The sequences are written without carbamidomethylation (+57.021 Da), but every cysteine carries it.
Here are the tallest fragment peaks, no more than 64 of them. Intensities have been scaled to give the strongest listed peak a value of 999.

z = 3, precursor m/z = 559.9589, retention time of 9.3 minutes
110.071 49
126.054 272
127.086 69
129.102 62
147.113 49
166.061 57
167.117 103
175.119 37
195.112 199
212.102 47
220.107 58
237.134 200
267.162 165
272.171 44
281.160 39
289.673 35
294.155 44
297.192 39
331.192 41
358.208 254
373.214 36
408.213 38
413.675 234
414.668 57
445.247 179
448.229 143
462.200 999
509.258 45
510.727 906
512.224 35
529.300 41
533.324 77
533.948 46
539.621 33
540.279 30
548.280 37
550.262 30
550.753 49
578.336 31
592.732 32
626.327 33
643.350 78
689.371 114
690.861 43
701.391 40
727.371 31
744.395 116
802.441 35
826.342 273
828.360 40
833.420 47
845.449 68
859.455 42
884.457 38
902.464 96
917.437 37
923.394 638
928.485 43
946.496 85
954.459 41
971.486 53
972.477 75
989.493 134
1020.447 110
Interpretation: VHGPGIQSGTTNK(carb)PNK (fairly confident, 90%)
Theoretical neutral mass: 1676.8594 Da; Precursor mass error: -2.7 ppm; Explained intensity: 27%; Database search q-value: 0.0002; Protein match: Filamin-A (FLNA, P21333); Location: 1360-1375
Assigned peaks:
110.071 → immonium H
129.102 → y1-H2O
147.113 → y1
212.102 → GPG internal
237.134 → b2
281.160 → b6^2
294.155 → b3
358.208 → y3
408.213 → b9-H2O^2
448.229 → b5
509.258 → b11-H2O^2
529.300 → y4
540.279 → PGIQSG internal
626.327 → y5-NH3
643.350 → y5
689.371 → b7
727.371 → y6-NH3
744.395 → y6
833.420 → b9
845.449 → y7
884.457 → y8-H2O
902.464 → y8
917.437 → b10-NH3
971.486 → y9-H2O
972.477 → y9-NH3
989.493 → y9

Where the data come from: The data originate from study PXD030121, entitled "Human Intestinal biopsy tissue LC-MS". Source organism: Homo sapiens. Cleaved with trypsin. Instrument = Orbitrap Exploris 480; fragmentation = HCD.